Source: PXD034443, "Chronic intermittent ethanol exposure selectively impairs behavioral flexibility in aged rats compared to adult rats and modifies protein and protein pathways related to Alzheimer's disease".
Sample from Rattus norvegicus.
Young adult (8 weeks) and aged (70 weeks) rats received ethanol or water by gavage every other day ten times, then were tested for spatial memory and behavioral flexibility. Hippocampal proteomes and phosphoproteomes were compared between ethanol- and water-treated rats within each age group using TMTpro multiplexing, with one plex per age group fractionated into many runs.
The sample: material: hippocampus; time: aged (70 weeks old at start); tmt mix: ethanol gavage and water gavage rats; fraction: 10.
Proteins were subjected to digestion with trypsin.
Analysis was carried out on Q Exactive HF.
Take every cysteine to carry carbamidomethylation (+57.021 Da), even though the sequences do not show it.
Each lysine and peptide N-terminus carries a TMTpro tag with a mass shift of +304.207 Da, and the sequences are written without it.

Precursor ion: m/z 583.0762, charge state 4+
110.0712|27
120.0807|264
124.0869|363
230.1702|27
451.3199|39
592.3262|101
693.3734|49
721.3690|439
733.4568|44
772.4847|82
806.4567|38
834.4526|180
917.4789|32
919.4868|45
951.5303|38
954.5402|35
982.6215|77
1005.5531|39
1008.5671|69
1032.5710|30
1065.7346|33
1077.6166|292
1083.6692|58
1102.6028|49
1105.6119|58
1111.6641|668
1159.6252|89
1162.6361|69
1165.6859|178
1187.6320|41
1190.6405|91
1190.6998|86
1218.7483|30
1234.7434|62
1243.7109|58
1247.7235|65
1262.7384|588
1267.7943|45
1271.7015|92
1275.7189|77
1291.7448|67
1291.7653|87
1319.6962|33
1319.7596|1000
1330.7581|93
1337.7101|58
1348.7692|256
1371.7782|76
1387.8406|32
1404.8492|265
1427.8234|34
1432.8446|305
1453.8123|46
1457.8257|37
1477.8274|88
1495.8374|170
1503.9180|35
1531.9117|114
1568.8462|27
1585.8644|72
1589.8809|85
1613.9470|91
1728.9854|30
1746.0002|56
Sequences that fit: {"TGEEIFGTIGMRPNAK": "99%"}
Modifications: only the fixed ones | Elemental formula: C90[13C]14H171N23[15N]4O30S | Theoretical neutral mass: 2328.2757 Da | Precursor mass error: -0.0 ppm | Intensity explained: 28% | Cleavages seen: 9 of 15 | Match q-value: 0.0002 | Measured neutral mass: 2328.276 Da
Labelled peaks: 451.3199 [y1], 733.4568 [y4], 1077.6166 [y7], 1190.6998 [y8], 1291.7448 [y9], 1348.7692 [y10], 1495.8374 [y11], 592.3262 [b3], 721.3690 [b4], 834.4526 [b5], 1330.7581 [y10-H2O], 1477.8274 [y11-H2O], 693.3734 [a4], 806.4567 [a5], 120.0807 [Imm-F]